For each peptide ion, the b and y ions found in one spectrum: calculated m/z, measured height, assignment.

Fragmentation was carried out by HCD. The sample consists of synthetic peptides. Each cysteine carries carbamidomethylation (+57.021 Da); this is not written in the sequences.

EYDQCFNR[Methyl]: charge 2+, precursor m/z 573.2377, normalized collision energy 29
610.277 1.00 [y(4)]
853.362 0.89 [y(6)]
450.246 0.67 [y(3)]
738.335 0.44 [y(5)]
303.178 0.40 [y(2)]
189.135 0.30 [y(1)]
293.113 0.07 [b(2)]
427.185 0.03 [y(6)^2+]

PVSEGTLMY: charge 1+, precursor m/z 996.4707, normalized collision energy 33
470.225 1.00 [b(5)]
197.128 0.78 [b(2)]
284.160 0.78 [b(3)]
413.203 0.73 [b(4)]
684.356 0.58 [b(7)]
571.272 0.50 [b(6)]
815.397 0.31 [b(8)]
313.122 0.25 [y(2)]

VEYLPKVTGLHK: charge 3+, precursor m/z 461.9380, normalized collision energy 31
440.274 1.00 [y(8)^2+]
879.541 0.42 [y(8)]
229.118 0.40 [b(2)]
578.348 0.38 [y(10)^2+]
642.869 0.37 [y(11)^2+]
147.113 0.22 [y(1)]
654.393 0.19 [y(6)]
555.325 0.17 [y(5)]
496.816 0.16 [y(9)^2+]
284.172 0.10 [y(2)]
392.182 0.07 [b(3)]
454.277 0.06 [y(4)]
782.488 0.06 [y(7)]
391.748 0.05 [y(7)^2+]
619.351 0.02 [b(11)^2+]
992.625 0.02 [y(9)]
278.166 0.01 [y(5)^2+]
327.700 0.01 [y(6)^2+]

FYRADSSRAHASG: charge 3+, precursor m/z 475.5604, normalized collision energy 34
596.286 1.00 [b(10)^2+]
163.071 0.26 [y(2)]
527.757 0.21 [b(9)^2+]
492.238 0.18 [b(8)^2+]
653.304 0.16 [b(5)]
631.805 0.14 [b(11)^2+]
386.688 0.05 [y(8)^2+]
467.240 0.04 [b(3)]
639.303 0.04 [y(12)^2+]
234.108 0.03 [y(3)]
557.771 0.03 [y(11)^2+]
311.139 0.02 [b(2)]
1054.506 0.02 [b(9)]
442.204 0.01 [y(5)]
538.277 0.01 [b(4)]

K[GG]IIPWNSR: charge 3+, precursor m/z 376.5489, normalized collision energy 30
659.326 1.00 [y(5)]
376.194 0.55 [y(3)]
562.273 0.41 [y(4)]
330.167 0.30 [y(5)^2+]
356.229 0.23 [b(2)]
469.313 0.13 [b(3)]
175.119 0.11 [y(1)]
262.151 0.07 [y(2)]
566.366 0.02 [b(4)]
772.410 0.01 [y(6)]

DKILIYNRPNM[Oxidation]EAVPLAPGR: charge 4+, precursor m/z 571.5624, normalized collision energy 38
610.367 1.00 [y(6)]
400.230 0.43 [y(4)]
305.687 0.37 [y(6)^2+]
513.314 0.30 [y(5)]
329.193 0.29 [y(3)]
357.213 0.22 [b(3)]
244.129 0.20 [b(2)]
470.297 0.18 [b(4)]
175.119 0.15 [y(1)]
614.346 0.12 [b(10)^2+]
583.381 0.11 [b(5)]
752.385 0.08 [b(12)^2+]
687.864 0.06 [b(11)^2+]
787.903 0.05 [b(13)^2+]
165.100 0.04 [y(3)^2+]
709.436 0.04 [y(7)]
458.911 0.03 [b(11)^3+]
508.798 0.03 [b(8)^2+]
232.140 0.02 [y(2)]
475.254 0.02 [y(13)^3+]
837.438 0.02 [b(14)^2+]
1016.589 0.02 [b(8)]

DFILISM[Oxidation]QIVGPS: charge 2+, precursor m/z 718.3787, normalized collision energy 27
203.103 1.00 [y(2)]
260.124 0.97 [y(3)]
489.271 0.66 [b(4)]
376.187 0.63 [b(3)]
689.387 0.45 [b(6)]
263.103 0.34 [b(2)]
1077.565 0.32 [b(9)]
359.193 0.24 [y(4)]
602.355 0.24 [b(5)]
834.403 0.24 [y(8)]
964.481 0.24 [b(8)]
1176.633 0.14 [b(10)]
106.050 0.10 [y(1)]
600.335 0.06 [y(6)]
947.487 0.06 [y(9)]
1060.571 0.06 [y(10)]
1233.655 0.06 [b(11)]
472.277 0.05 [y(5)]
747.371 0.04 [y(7)]

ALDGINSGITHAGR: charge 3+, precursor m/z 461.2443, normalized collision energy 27
599.302 1.00 [y(12)^2+]
456.736 0.45 [y(9)^2+]
541.789 0.37 [y(11)^2+]
185.128 0.32 [b(2)]
541.284 0.24 [y(5)]
912.465 0.17 [y(9)]
711.390 0.15 [y(7)]
798.422 0.14 [y(8)]
440.236 0.12 [y(4)]
399.714 0.10 [y(8)^2+]
513.278 0.09 [y(10)^2+]
303.178 0.08 [y(3)]
300.155 0.07 [b(3)]
232.140 0.06 [y(2)]
357.177 0.05 [b(4)]
654.368 0.05 [y(6)]
356.198 0.04 [y(7)^2+]
655.844 0.04 [y(13)^2+]
271.146 0.02 [y(5)^2+]
175.119 0.01 [y(1)]